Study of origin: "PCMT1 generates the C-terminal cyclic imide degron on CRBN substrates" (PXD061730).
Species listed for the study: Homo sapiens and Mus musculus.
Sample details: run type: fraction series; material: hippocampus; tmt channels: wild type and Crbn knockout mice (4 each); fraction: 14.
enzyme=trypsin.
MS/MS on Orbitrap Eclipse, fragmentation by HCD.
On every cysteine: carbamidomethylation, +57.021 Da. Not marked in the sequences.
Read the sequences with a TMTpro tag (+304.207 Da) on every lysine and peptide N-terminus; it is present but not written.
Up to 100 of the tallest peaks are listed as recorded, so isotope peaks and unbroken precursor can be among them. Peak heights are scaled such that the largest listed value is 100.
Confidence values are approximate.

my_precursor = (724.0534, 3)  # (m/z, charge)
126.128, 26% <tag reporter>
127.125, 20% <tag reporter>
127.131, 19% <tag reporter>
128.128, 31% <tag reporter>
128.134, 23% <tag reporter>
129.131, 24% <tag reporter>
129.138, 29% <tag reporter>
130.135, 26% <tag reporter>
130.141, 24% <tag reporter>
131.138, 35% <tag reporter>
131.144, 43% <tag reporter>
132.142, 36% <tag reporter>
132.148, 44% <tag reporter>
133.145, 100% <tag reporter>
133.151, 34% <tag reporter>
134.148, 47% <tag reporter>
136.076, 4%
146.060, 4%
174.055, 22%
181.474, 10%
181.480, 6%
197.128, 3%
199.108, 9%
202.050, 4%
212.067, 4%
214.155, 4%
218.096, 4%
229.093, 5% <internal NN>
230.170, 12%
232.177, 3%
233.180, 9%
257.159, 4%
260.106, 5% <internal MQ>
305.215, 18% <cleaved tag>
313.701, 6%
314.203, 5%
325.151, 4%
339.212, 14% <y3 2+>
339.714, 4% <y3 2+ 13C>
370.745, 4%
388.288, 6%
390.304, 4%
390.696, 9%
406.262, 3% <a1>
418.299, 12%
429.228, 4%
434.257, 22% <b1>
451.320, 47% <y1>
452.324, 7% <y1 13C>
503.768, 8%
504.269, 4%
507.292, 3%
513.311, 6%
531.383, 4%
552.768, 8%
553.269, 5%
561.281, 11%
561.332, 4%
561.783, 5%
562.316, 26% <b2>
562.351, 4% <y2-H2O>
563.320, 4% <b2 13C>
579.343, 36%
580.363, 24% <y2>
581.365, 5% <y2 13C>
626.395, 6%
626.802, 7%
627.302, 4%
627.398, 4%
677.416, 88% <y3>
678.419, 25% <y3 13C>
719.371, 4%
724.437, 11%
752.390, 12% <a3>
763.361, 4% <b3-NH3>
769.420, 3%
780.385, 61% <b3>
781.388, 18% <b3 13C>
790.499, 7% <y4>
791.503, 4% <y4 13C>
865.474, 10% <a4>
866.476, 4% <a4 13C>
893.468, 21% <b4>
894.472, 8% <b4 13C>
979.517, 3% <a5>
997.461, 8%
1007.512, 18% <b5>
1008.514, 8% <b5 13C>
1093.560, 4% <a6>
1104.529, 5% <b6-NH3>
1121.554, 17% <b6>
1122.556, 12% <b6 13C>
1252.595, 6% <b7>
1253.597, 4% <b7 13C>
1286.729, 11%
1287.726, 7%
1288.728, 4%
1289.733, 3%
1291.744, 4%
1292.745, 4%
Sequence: EQW[Dioxidation]LNNMQIPEK
Conf.: 90%
PTMs: dioxidation on W3; Matched intensity: 77%; Bonds covered: 11 of 11; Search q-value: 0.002; Order not shown by the fragments: none